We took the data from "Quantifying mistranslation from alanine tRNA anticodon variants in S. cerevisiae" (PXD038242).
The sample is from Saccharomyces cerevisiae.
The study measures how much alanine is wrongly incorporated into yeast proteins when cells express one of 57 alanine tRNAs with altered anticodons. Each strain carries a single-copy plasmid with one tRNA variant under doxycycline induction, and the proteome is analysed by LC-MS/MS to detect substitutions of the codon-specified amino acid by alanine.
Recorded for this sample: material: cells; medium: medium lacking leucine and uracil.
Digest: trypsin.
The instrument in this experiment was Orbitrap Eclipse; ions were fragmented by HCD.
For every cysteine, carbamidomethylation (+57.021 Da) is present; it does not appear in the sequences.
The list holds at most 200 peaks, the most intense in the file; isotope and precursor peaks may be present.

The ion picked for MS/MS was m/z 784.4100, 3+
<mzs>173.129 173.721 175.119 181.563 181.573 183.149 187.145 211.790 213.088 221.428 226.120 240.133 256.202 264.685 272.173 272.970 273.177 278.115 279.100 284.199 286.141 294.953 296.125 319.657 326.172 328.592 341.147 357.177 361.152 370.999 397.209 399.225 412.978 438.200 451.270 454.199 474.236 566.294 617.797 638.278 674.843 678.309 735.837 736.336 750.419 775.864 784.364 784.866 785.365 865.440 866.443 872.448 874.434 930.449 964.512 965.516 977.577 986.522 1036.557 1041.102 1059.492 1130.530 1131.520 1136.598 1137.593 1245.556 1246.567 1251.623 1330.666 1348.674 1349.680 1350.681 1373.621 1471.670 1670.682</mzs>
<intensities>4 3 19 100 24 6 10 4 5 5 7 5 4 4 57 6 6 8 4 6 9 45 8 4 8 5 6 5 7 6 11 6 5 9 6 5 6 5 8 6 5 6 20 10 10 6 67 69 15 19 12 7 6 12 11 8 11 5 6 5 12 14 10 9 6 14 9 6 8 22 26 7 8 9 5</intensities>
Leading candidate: YNTILDK[Acetyl]IPDTAVDK[Acetyl]ELYR
Estimated confidence: 90%
Elemental formula: C106H167N25O35
Monoisotopic mass: 2350.2056 Da
Precursor mass error: +1.1 ppm
Species: Saccharomyces cerevisiae
Precursor neutral mass: 2350.208 Da
Residues whose order the peaks leave open: Y1-N2, T3-I8, T11-A12, K15-E16, L17-Y18
Marked peaks: y1 = 175.119, y3 = 451.270, y5 = 750.419, y6 = 865.440, y7 = 964.512, y9 = 1136.598, y10 = 1251.623, y11 = 1348.674, y11^2 = 674.843, b2 = 278.115, y10-17^2 = 617.797, y11-18 = 1330.666, b3-18 = 361.152, b4-18 = 474.236, b7-18 = 872.448, b8-17 = 986.522, int. AVD = 286.141, int. IPD = 326.172, int. LDK[Acetyl] = 399.225, y6+i = 866.443, y7+i = 965.516, y9+i = 1137.593, y11+i = 1349.680, y11+2i = 1350.681